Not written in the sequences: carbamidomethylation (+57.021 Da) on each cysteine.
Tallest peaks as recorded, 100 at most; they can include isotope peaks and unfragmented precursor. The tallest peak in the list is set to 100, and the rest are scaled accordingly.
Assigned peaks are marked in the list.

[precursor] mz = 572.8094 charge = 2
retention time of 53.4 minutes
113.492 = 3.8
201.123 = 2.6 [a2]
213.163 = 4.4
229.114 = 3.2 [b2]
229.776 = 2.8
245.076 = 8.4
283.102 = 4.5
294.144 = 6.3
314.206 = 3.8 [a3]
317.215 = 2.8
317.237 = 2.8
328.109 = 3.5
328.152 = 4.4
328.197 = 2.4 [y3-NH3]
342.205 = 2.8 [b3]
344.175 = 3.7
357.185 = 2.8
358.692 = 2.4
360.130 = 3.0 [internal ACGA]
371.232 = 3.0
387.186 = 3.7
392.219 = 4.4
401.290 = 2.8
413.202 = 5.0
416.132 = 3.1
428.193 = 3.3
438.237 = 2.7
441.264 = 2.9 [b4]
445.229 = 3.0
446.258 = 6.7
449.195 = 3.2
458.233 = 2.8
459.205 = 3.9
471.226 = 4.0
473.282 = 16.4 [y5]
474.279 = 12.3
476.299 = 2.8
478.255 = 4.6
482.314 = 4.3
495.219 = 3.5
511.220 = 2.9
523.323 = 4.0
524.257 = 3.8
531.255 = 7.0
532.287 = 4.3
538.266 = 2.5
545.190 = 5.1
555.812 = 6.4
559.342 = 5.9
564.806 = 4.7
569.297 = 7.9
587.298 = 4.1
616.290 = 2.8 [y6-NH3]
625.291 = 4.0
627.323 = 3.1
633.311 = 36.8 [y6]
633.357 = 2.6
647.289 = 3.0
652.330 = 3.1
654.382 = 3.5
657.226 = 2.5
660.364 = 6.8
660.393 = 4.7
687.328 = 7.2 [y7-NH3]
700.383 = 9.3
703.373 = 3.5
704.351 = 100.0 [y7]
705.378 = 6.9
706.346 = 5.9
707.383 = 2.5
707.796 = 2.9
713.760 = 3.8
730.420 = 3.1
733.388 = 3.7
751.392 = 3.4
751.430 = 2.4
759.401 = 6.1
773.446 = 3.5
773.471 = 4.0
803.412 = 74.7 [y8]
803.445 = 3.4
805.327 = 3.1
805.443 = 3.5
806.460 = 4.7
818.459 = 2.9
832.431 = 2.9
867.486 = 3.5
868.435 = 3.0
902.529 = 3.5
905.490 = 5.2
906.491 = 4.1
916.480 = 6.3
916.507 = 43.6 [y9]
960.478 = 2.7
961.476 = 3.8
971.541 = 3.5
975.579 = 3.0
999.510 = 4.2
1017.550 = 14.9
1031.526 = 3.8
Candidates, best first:
#1 EVIVACGAGIR, confident
Modifications: only the fixed ones
Molecular formula: C48H85N15O15S
Calculated monoisotopic mass: 1143.6070 Da
Mass error: -2.4 ppm
Share of listed intensity explained: 45%
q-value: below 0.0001
Species: Schizosaccharomyces pombe
Precursor neutral mass: 1143.604 Da

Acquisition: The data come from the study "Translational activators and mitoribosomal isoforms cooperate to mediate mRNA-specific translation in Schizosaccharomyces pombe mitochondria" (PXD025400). Derived from Schizosaccharomyces pombe 927. Experimental condition: material: mitochondria; extract: anti-cMyc immunoprecipitate. Proteins were cut into peptides with trypsin. The experiment used timsTOF Pro as its mass spectrometer.